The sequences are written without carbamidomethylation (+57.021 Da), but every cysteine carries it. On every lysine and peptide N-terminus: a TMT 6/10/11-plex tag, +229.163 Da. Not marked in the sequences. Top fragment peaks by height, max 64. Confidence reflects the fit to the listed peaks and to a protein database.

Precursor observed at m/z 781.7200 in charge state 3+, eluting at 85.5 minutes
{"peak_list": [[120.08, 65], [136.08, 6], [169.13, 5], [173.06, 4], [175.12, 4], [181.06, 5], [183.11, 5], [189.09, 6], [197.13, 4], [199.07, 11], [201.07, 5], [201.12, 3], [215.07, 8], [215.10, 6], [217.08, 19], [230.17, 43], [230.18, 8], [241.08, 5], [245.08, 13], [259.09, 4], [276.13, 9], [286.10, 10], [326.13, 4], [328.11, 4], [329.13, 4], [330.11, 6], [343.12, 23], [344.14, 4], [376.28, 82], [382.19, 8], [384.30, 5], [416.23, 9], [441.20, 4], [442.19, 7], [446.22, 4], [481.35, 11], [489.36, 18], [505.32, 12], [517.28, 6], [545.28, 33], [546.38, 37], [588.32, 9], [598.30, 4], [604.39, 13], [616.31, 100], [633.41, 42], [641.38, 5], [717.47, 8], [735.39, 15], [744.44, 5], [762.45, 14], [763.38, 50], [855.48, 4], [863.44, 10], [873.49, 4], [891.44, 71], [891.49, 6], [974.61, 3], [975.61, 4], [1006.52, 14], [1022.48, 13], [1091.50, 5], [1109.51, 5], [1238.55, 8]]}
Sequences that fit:
- GEEAFQMSEVDEESGLK	confident
PTMs: only the fixed ones | Monoisotopic mass: 2342.1354 Da | Mass error: +1.2 ppm | Share of listed intensity explained: 80% | Source protein: Zinc finger protein 638 (ZNF638, Q14966) | Location: 1875-1891 | Taxon: Homo sapiens | Residues the ladder does not order: G1-E2
Peak identities:
- imm. F, 120.08
- int SE-CO, 189.09
- int SE-H2O, 199.07
- int VD, 215.10
- int SE, 217.08
- whole tag, 230.17
- int EE-H2O, 241.08
- int DE, 245.08
- int EE, 259.09
- int FQ, 276.13
- int EVD-H2O, 326.13
- int EVD, 344.14
- y1, 376.28
- b2, 416.23
- y2, 489.36
- a3, 517.28
- b3, 545.28
- y3, 546.38
- a4, 588.32
- b4-H2O, 598.30
- b4, 616.31
- y4, 633.41
- a5, 735.39
- y5-H2O, 744.44
- y5, 762.45
- b5, 763.38
- a6, 863.44
- y6-H2O, 873.49
- b6, 891.44
- y6, 891.49
- y7, 1006.52
- b7, 1022.48
- b8-H2O, 1091.50
- b8, 1109.51
- b9, 1238.55

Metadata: Species of origin: Homo sapiens. Experimental condition: run type: fraction series; material: cells; fraction: 1. The digestion used trypsin. Instrument = Q Exactive HF; fragmentation = HCD.